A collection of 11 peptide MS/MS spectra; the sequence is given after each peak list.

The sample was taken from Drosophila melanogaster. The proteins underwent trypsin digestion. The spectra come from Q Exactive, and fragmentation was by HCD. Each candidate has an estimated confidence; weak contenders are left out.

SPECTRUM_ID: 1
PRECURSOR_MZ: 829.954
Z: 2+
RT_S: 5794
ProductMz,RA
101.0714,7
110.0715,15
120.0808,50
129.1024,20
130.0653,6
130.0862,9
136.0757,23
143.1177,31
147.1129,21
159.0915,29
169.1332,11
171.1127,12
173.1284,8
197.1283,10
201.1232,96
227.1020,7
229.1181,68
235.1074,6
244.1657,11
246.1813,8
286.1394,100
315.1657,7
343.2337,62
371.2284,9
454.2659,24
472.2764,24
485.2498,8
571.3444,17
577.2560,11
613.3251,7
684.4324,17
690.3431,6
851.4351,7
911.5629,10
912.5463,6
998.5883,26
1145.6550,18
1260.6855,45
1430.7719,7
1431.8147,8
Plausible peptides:
#1 DLGIDFSNLLVEPVK [99%]
Theoretical neutral mass: 1657.8927 Da | Explained intensity: 80% | Cleavages seen: 12 of 14 | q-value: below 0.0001 | Observed mass: 1657.893 Da
Peaks accounted for: 147.11 [y1] | 246.18 [y2] | 343.23 [y3] | 472.28 [y4] | 571.34 [y5] | 684.43 [y6] | 911.56 [y8] | 998.59 [y9] | 1145.66 [y10] | 1260.69 [y11] | 229.12 [b2] | 286.14 [b3] | 129.10 [y1-H2O] | 130.09 [y1-NH3] | 454.27 [y4-H2O] | 201.12 [a2] | 143.12 [int LG-CO] | 169.13 [int PV-CO] | 171.11 [int LG] | 197.13 [int PV] | 227.10 [int EP] | 235.11 [int FS] | 315.17 [int SNL] | 120.08 [imm F]

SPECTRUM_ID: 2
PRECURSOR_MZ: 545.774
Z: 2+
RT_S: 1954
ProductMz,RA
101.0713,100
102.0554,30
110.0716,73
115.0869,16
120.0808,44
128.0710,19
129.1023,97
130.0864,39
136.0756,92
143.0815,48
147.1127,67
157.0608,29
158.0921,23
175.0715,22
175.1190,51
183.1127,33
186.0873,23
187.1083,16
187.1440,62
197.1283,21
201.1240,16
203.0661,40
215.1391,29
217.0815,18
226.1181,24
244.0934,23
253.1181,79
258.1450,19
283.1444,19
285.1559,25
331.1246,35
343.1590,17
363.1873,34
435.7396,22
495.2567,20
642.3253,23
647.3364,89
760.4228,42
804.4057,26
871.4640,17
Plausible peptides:
#1 SDQLGNLSEK [99%]
Theoretical neutral mass: 1089.5302 Da | Explained intensity: 43% | Cleavages seen: 5 of 9 | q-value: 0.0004 | Species: Drosophila melanogaster | Observed mass: 1089.533 Da
Peaks accounted for: 147.11 [y1] | 363.19 [y3] | 647.34 [y6] | 760.42 [y7] | 203.07 [b2] | 331.12 [b3] | 129.10 [y1-H2O] | 130.09 [y1-NH3] | 258.15 [y2-H2O] | 435.74 [y8-H2O++] | 175.07 [a2] | 285.16 [int LGN] | 101.07 [imm Q] | 102.06 [imm E]

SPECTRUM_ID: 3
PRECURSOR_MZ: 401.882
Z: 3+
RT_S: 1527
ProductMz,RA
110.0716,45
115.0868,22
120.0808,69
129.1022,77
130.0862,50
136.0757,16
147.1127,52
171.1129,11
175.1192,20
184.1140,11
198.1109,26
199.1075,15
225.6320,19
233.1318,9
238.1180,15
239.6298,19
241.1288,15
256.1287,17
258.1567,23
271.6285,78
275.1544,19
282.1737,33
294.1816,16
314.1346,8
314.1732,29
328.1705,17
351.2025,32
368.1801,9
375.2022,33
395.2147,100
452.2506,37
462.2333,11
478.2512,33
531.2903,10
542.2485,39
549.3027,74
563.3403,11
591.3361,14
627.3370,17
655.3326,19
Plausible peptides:
#1 TRHM[+15.9949]LPTGFK [99%]
Theoretical neutral mass: 1202.6230 Da | Explained intensity: 79% | Cleavages seen: 8 of 9 | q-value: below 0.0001 | Observed mass: 1202.624 Da
Peaks accounted for: 147.11 [y1] | 294.18 [y2] | 351.20 [y3] | 452.25 [y4] | 549.30 [y5] | 275.15 [y5++] | 258.16 [b2] | 395.21 [b3] | 198.11 [b3++] | 542.25 [b4] | 271.63 [b4++] | 655.33 [b5] | 328.17 [b5++] | 129.10 [y1-H2O] | 130.09 [y1-NH3] | 531.29 [y5-H2O] | 241.13 [b2-NH3] | 478.25 [b4-CH4SO] | 591.34 [b5-CH4SO] | 368.18 [b6-NH3++] | 627.34 [a5] | 171.11 [int PT-CO] | 199.11 [int PT] | 238.12 [int PTG-H2O] | 256.13 [int PTG] | 110.07 [imm H] | 120.08 [imm F]

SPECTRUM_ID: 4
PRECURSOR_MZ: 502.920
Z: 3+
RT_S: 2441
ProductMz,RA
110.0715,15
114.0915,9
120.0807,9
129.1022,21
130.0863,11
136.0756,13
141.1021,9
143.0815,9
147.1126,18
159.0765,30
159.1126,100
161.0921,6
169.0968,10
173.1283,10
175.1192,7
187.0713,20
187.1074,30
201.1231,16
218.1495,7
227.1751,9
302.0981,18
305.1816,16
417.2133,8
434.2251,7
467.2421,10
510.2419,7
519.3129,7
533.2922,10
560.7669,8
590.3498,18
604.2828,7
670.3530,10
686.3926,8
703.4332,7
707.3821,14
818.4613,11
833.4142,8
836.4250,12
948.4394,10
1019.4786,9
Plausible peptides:
#1 SVLSTADYHVESAK [99%]
Theoretical neutral mass: 1505.7362 Da | Explained intensity: 69% | Cleavages seen: 12 of 13 | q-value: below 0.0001 | Species: Drosophila melanogaster | Observed mass: 1505.738 Da
Peaks accounted for: 147.11 [y1] | 218.15 [y2] | 305.18 [y3] | 434.23 [y4] | 533.29 [y5] | 670.35 [y6] | 833.41 [y7] | 417.21 [y7++] | 948.44 [y8] | 1019.48 [y9] | 510.24 [y9++] | 560.77 [y10++] | 604.28 [y11++] | 187.11 [b2] | 129.10 [y1-H2O] | 130.09 [y1-NH3] | 201.12 [y2-NH3] | 169.10 [b2-H2O] | 159.11 [a2] | 159.08 [int SA] | 187.07 [int AD] | 110.07 [imm H] | 136.08 [imm Y]

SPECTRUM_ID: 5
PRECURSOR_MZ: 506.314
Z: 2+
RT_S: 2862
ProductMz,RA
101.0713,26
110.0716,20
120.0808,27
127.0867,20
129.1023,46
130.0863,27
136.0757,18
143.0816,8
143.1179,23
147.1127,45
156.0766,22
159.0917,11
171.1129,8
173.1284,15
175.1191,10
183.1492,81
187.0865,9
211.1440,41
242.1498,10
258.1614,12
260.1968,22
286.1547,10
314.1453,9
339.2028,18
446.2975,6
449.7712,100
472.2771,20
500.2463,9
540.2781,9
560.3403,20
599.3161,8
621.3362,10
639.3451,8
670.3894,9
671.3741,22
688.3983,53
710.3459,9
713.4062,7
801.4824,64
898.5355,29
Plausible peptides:
#1 LPLQNSVLK [99%]
Theoretical neutral mass: 1010.6124 Da | Explained intensity: 69% | Cleavages seen: 7 of 8 | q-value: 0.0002 | Observed mass: 1010.613 Da
Peaks accounted for: 147.11 [y1] | 260.20 [y2] | 446.30 [y4] | 560.34 [y5] | 688.40 [y6] | 801.48 [y7] | 898.54 [y8] | 449.77 [y8++] | 211.14 [b2] | 129.10 [y1-H2O] | 130.09 [y1-NH3] | 670.39 [y6-H2O] | 671.37 [y6-NH3] | 183.15 [a2] | 242.15 [int LQ] | 339.20 [int PLQ] | 540.28 [int PLQNS] | 639.35 [int PLQNSV] | 101.07 [imm Q]

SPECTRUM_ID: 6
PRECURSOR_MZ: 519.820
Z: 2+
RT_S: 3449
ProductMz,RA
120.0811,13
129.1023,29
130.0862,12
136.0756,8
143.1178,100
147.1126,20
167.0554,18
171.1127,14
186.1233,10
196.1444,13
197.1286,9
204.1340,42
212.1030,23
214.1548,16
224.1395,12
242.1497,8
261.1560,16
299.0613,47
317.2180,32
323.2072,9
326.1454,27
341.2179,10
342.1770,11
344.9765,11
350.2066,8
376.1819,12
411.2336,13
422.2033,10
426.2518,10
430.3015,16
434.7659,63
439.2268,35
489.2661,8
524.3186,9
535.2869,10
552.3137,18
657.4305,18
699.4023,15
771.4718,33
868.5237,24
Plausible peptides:
#1 GIPNNLILGK [99%]
Theoretical neutral mass: 1037.6233 Da | Explained intensity: 68% | Cleavages seen: 7 of 9 | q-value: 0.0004 | Species: Drosophila melanogaster | Observed mass: 1037.625 Da
Peaks accounted for: 147.11 [y1] | 204.13 [y2] | 317.22 [y3] | 430.30 [y4] | 657.43 [y6] | 771.47 [y7] | 868.52 [y8] | 434.77 [y8++] | 171.11 [b2] | 129.10 [y1-H2O] | 130.09 [y1-NH3] | 186.12 [y2-H2O] | 426.25 [y8-NH3++] | 143.12 [a2] | 212.10 [int PN] | 326.15 [int PNN] | 341.22 [int NLI] | 342.18 [int NNL] | 439.23 [int IPNN] | 552.31 [int PNNLI]

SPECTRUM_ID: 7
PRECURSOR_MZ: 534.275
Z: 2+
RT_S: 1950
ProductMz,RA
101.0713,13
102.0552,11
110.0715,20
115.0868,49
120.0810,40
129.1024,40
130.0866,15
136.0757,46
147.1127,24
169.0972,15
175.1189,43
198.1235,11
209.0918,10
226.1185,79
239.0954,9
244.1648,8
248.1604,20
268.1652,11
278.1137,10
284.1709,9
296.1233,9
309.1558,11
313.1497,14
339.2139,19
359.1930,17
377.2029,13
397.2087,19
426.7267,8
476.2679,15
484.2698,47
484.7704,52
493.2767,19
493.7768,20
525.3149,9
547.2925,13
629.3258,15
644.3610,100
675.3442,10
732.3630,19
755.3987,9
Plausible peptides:
#1 [-17.0265]-QSPQPAVETK [90%]
Theoretical neutral mass: 1066.5295 Da | Explained intensity: 40% | Cleavages seen: 6 of 9 | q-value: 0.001 | Species: Drosophila melanogaster | Observed mass: 1066.535 Da
Peaks accounted for: 147.11 [y1] | 248.16 [y2] | 377.20 [y3] | 476.27 [y4] | 644.36 [y6] | 296.12 [b3] | 129.10 [y1-H2O] | 130.09 [y1-NH3] | 359.19 [y3-H2O] | 755.40 [y7-NH3] | 426.73 [y8-NH3++] | 278.11 [b3-H2O] | 268.17 [int PAV] | 313.15 [int SPQ] | 397.21 [int PAVE] | 493.28 [int PQPAV] | 101.07 [imm Q] | 102.06 [imm E]

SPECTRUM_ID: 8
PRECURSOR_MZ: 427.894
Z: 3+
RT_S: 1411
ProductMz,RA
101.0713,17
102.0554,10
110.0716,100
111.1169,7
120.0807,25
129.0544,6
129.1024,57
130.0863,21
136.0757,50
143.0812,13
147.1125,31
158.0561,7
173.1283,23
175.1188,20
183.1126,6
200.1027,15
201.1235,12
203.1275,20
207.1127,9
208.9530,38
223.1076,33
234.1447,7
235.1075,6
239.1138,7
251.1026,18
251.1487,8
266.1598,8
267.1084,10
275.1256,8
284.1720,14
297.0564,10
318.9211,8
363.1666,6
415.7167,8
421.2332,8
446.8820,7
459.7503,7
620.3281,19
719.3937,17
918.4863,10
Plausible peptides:
#1 LSYAQVAQHHK [99%]
Theoretical neutral mass: 1280.6626 Da | Explained intensity: 71% | Cleavages seen: 7 of 10 | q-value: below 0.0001 | Species: Drosophila melanogaster | Observed mass: 1280.660 Da
Peaks accounted for: 147.11 [y1] | 284.17 [y2] | 421.23 [y3] | 620.33 [y5] | 719.39 [y6] | 918.49 [y8] | 459.75 [y8++] | 201.12 [b2] | 129.10 [y1-H2O] | 130.09 [y1-NH3] | 266.16 [y2-H2O] | 415.72 [y7-NH3++] | 183.11 [b2-H2O] | 173.13 [a2] | 200.10 [int AQ] | 207.11 [int YA-CO] | 223.11 [int SY-CO] | 235.11 [int YA] | 251.10 [int SY] | 275.13 [int HH] | 363.17 [int YAQ] | 101.07 [imm Q] | 110.07 [imm H] | 136.08 [imm Y]

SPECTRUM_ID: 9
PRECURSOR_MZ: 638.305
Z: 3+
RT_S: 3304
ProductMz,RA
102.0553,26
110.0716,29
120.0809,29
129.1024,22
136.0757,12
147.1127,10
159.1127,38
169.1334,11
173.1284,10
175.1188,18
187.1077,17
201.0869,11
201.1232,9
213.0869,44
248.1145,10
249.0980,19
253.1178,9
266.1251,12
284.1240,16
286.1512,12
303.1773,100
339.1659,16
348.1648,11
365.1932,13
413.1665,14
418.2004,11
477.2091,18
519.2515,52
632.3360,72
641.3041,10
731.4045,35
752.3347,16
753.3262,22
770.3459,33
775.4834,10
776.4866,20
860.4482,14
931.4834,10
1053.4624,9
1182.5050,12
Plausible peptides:
#1 QHVEFEPDAEVLTDQR [99%]
Theoretical neutral mass: 1911.8963 Da | Explained intensity: 79% | Cleavages seen: 12 of 15 | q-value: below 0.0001 | Species: Drosophila melanogaster | Observed mass: 1911.893 Da
Peaks accounted for: 175.12 [y1] | 303.18 [y2] | 418.20 [y3] | 519.25 [y4] | 632.34 [y5] | 731.40 [y6] | 860.45 [y7] | 931.48 [y8] | 266.13 [b2] | 365.19 [b3] | 641.30 [b5] | 770.35 [b6] | 1053.46 [b9] | 1182.51 [b10] | 286.15 [y2-NH3] | 248.11 [b2-H2O] | 249.10 [b2-NH3] | 348.16 [b3-NH3] | 477.21 [b4-NH3] | 752.33 [b6-H2O] | 753.33 [b6-NH3] | 201.09 [int AE] | 213.09 [int PD] | 284.12 [int PDA] | 413.17 [int EPDA] | 102.06 [imm E] | 110.07 [imm H] | 120.08 [imm F]

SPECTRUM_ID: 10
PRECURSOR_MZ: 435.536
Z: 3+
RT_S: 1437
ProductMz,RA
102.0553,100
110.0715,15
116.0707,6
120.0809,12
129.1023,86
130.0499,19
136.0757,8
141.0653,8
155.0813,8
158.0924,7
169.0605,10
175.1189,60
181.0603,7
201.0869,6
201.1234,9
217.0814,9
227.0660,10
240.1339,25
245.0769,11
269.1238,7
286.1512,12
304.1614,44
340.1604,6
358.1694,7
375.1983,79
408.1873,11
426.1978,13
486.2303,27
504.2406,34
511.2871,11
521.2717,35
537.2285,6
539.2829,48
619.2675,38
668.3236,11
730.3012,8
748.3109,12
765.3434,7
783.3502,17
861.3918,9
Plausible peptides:
#1 EGEKLEDEAER [99%]
Theoretical neutral mass: 1303.5892 Da | Explained intensity: 67% | Cleavages seen: 7 of 10 | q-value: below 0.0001 | Species: Drosophila melanogaster | Observed mass: 1303.586 Da
Peaks accounted for: 175.12 [y1] | 304.16 [y2] | 375.20 [y3] | 504.24 [y4] | 619.27 [y5] | 748.31 [y6] | 861.39 [y7] | 158.09 [y1-NH3] | 286.15 [y2-H2O] | 358.17 [y3-NH3] | 486.23 [y4-H2O] | 730.30 [y6-H2O] | 169.06 [b2-H2O] | 426.20 [b4-H2O] | 539.28 [b5-H2O] | 668.32 [b6-H2O] | 783.35 [b7-H2O] | 102.06 [a1] | 201.09 [int EA] | 217.08 [int ED-CO] | 227.07 [int ED-H2O] | 245.08 [int ED]

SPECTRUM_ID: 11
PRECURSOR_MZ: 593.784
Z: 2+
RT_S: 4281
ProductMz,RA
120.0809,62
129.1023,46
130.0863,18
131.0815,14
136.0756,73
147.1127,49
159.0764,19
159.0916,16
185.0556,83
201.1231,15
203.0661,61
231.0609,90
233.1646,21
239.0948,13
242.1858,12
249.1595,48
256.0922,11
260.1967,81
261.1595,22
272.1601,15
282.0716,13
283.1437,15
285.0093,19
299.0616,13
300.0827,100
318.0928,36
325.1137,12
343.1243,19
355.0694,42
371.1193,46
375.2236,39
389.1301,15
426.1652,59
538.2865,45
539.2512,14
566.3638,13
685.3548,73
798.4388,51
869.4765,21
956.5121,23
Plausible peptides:
#1 DDSALFYDLK [99%]
Theoretical neutral mass: 1185.5554 Da | Explained intensity: 77% | Cleavages seen: 8 of 9 | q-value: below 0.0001 | Observed mass: 1185.553 Da
Peaks accounted for: 147.11 [y1] | 260.20 [y2] | 375.22 [y3] | 538.29 [y4] | 685.35 [y5] | 798.44 [y6] | 869.48 [y7] | 956.51 [y8] | 231.06 [b2] | 318.09 [b3] | 389.13 [b4] | 129.10 [y1-H2O] | 130.09 [y1-NH3] | 242.19 [y2-H2O] | 300.08 [b3-H2O] | 371.12 [b4-H2O] | 203.07 [a2] | 131.08 [int SA-CO] | 159.08 [int SA] | 233.16 [int LF-CO] | 261.16 [int LF] | 272.16 [int SAL] | 426.17 [int FYD] | 539.25 [int LFYD] | 120.08 [imm F] | 136.08 [imm Y]